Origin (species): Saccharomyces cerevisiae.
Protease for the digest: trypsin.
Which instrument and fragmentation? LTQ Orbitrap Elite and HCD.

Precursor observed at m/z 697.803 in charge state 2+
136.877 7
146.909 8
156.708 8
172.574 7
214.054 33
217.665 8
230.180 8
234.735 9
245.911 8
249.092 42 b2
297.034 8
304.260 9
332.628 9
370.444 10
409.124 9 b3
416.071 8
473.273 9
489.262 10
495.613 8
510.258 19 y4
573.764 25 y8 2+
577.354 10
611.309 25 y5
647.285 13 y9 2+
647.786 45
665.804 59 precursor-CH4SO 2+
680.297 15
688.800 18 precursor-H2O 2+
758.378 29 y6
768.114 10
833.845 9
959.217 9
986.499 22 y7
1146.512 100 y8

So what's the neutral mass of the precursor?
M = (m/z − 1.00728) × 2 = 1393.591 Da.

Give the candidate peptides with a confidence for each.
TM[Oxidation]C[Carbamidomethyl]K[Succinyl]FTSFEK (fairly high)

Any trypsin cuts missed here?
Zero missed sites.

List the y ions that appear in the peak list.
y4, y5, y6, y7, y8 and y9.